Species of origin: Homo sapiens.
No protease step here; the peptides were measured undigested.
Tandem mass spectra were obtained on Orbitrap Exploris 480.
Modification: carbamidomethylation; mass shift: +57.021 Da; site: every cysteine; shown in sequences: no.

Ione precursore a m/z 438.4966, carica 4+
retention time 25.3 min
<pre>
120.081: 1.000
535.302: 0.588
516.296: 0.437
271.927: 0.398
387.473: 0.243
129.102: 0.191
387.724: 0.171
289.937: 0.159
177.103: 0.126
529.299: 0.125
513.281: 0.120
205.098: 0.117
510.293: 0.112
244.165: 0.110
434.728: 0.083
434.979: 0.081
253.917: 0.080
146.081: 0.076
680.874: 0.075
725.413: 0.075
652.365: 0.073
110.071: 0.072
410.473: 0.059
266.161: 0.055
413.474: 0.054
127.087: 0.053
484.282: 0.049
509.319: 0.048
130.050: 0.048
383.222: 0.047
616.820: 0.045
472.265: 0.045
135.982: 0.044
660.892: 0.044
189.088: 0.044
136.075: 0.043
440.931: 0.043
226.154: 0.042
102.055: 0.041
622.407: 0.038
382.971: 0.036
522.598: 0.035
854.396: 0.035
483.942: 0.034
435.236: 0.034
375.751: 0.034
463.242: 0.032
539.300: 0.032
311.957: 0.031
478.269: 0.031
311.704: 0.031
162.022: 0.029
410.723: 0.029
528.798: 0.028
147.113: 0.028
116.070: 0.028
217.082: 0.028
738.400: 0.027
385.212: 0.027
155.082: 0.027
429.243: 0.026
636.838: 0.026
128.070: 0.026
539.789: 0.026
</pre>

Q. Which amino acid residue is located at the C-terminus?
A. Lysine, written K.

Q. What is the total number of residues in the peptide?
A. Residues: 15.

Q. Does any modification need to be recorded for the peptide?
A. No.

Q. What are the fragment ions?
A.
147.113: y1
244.165: y2
509.319: y4
622.407: y5
311.704: y5++
375.751: y6++
660.892: y11++
440.931: y11+++
725.413: y12++
483.942: y12+++
516.296: y13+++
387.473: y13++++
535.302: y14+++
205.098: b2
129.102: y1-H2O
226.154: y2-H2O
177.103: a2
127.087: int(GP-CO)
155.082: int(GP)
266.161: int(HK)
102.055: Imm-E
110.071: Imm-H
120.081: Imm-F
387.724: y13++++ 13C
484.282: y12+++ 13C

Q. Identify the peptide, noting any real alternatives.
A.
1. FGPEGRLEDKLHKPK: 99%